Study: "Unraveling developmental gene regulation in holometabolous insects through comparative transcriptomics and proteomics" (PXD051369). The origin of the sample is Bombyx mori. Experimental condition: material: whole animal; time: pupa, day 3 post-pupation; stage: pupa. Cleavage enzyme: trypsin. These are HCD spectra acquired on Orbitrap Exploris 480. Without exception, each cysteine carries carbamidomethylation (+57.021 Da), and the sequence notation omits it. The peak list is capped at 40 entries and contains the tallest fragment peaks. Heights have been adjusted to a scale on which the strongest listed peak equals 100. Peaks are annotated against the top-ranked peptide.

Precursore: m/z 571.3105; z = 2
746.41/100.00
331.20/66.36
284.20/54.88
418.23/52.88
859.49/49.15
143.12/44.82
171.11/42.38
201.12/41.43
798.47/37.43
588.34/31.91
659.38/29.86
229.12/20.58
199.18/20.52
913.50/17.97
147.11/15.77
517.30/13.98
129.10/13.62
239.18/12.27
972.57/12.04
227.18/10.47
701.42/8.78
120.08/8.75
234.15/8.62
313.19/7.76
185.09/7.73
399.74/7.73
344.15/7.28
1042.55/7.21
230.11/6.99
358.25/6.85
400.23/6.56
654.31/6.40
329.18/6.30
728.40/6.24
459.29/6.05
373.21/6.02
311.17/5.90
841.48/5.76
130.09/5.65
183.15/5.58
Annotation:
147.11 → y1
459.29 → y4
588.34 → y5
701.42 → y6
798.47 → y7
399.74 → y7(2+)
913.50 → y8
1042.55 → y9
229.12 → b2
344.15 → b3
129.10 → y1-18
130.09 → y1-17
201.12 → a2
313.19 → int QAL
Proposed peptide: VEDPLEQALK - 0.99
Modifications: none; Elemental formula: C50H84N12O18; Monoisotopic mass: 1140.6027 Da; Bond coverage: 7 of 9; Protein: N-alpha-acetyltransferase 15, NatA auxiliary subunit (A0A8R1WJQ2); Observed mass: 1140.606 Da